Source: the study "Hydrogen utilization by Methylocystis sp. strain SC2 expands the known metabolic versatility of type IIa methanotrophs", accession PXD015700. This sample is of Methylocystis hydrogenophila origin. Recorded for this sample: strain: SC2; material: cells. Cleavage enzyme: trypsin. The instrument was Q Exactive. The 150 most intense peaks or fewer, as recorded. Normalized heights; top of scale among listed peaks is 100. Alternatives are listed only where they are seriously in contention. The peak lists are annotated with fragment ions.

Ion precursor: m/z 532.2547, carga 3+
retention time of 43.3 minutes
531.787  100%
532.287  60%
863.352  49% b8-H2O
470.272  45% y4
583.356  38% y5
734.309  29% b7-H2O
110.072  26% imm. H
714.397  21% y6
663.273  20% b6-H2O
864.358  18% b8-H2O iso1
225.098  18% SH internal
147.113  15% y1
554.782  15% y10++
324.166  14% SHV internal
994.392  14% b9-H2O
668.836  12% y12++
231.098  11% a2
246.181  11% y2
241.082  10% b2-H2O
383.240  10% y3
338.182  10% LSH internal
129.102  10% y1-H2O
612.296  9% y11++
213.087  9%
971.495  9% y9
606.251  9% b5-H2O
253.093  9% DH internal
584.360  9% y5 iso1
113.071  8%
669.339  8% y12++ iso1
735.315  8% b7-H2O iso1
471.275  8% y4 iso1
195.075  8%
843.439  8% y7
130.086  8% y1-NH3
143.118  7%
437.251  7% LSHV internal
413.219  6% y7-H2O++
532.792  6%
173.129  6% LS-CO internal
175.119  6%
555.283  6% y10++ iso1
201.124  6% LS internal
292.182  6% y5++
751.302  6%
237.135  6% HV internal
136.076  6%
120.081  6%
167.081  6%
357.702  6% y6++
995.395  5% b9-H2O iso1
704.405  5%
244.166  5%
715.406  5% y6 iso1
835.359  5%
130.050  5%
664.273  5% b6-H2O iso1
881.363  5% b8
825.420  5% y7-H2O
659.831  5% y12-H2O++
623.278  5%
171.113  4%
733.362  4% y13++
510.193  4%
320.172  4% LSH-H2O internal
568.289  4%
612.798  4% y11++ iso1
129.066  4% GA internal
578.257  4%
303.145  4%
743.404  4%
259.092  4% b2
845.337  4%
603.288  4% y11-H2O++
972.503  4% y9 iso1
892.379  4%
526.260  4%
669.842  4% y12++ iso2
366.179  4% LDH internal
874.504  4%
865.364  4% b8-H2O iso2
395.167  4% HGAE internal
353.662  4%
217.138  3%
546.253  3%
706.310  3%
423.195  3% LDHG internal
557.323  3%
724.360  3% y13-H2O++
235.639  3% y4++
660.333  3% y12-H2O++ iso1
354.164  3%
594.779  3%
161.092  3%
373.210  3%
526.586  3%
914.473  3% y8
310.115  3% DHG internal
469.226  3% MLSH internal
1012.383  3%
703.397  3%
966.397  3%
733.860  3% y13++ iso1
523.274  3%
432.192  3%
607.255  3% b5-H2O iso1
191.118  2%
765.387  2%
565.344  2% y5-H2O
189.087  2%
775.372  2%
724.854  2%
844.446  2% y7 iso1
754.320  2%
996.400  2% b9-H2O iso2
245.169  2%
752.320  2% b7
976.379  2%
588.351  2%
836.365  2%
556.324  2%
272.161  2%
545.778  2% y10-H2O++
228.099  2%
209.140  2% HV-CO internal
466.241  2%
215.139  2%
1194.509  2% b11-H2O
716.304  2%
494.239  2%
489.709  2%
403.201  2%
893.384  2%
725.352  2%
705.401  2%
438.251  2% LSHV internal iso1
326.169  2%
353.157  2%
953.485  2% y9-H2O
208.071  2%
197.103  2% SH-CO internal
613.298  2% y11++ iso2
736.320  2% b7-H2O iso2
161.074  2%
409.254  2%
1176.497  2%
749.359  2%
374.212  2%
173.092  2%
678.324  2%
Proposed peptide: EELDHGAEMLSHVK
Reliability: 0.99
Mass error: -2.2 ppm; Matched intensity: 62%; Bond coverage: 13 of 13; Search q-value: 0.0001; Measured neutral mass: 1593.742 Da